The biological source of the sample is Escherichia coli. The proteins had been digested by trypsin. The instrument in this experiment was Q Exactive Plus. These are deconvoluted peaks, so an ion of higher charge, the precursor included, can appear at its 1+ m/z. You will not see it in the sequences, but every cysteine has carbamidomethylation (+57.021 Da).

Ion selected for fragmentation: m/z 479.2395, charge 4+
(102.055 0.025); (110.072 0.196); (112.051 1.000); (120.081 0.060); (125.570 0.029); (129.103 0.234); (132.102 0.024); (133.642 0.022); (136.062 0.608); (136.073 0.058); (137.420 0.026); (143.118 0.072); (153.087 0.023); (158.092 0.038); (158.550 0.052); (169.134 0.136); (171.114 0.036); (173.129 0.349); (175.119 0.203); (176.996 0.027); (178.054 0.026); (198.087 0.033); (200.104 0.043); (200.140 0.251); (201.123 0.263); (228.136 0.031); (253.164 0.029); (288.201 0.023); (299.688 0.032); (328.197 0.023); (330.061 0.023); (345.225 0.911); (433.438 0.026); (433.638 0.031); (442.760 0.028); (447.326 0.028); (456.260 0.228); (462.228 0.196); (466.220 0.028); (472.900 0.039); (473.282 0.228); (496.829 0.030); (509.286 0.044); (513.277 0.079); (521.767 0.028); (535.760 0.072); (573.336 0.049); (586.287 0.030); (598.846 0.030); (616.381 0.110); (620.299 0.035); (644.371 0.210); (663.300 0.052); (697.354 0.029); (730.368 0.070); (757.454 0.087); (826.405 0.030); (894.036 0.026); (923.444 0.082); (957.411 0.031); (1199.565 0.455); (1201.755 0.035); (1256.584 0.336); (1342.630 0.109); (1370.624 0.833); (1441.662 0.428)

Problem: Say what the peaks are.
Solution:
175.12 y1
288.20 y2
345.23 y3
473.28 y4
513.28 b4
923.44 b7
462.23 b7^2
535.76 b8^2
1199.57 b9
1256.58 b10
1370.62 b11
1441.66 b12
158.09 y1-NH3
328.20 y3-NH3
456.26 y4-NH3
253.16 b2-NH3
1342.63 a11
143.12 int GI-CO
171.11 int GI
200.10 int AQ
102.06 E immonium
110.07 H immonium
120.08 F immonium

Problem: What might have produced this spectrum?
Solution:
1. IRQDLCHFEGNAQGIR: high, 99%

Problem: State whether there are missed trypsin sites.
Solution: 1 missed: after R2.